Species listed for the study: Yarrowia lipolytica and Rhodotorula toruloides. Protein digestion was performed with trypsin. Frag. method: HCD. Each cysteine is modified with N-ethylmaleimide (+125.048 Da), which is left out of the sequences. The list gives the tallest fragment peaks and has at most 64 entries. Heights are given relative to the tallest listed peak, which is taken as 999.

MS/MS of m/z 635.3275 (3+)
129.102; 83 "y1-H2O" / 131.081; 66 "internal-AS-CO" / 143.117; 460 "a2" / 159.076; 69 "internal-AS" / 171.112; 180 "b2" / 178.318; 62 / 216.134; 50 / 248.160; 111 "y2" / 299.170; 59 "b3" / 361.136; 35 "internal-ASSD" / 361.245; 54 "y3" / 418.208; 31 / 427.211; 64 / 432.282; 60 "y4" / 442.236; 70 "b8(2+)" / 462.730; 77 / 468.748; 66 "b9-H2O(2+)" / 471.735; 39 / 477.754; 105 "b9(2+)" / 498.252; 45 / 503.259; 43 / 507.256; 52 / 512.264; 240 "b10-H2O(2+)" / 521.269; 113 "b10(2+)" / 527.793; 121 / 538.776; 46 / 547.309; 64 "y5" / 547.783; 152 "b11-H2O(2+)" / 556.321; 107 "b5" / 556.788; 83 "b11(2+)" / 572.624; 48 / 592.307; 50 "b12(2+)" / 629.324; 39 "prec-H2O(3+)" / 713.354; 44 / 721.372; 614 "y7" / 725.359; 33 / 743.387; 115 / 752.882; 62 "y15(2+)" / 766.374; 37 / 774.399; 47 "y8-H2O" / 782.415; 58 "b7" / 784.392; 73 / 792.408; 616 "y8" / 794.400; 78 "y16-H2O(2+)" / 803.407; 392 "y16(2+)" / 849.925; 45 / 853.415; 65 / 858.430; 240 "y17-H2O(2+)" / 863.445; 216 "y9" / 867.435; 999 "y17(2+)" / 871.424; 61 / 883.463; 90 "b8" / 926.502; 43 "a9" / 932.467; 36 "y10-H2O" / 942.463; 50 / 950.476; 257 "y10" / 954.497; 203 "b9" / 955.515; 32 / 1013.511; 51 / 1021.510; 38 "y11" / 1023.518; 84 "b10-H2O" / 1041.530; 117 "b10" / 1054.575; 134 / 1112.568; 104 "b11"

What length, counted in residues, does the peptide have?
Residue count: 19.

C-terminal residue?
That is lysine (K).

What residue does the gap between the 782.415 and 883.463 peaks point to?
A difference of 101.048 is observed; it matches threonine (T), residue mass 101.048.

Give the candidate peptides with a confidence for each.
#1 AVQTRPETASAASSDALTK - confident, 99%